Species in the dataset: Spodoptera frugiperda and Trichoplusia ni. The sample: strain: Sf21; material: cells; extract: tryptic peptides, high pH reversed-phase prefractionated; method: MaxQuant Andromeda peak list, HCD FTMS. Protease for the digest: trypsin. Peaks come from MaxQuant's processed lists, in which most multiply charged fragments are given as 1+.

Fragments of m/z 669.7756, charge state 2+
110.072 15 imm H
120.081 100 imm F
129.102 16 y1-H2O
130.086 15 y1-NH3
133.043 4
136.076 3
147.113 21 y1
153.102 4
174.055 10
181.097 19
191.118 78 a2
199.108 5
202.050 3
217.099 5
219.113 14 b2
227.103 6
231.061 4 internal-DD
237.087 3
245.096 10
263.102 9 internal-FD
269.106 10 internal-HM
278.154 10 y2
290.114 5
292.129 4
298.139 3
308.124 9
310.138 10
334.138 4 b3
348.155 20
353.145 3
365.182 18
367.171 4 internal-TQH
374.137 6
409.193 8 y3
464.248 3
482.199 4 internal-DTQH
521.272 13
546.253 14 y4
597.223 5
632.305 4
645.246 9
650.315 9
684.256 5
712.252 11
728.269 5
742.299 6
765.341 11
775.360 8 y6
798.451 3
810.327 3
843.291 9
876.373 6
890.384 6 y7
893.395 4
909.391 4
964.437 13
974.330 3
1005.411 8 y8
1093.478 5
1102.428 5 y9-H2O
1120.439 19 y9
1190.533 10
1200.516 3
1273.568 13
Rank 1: AFDDDTQHMMK (0.99)
Explained intensity: 55%; Backbone bonds with an ion: 8 of 10; Neutral mass: 1337.537 Da; Order not fixed by the main ion series: A1-F2, T6-Q7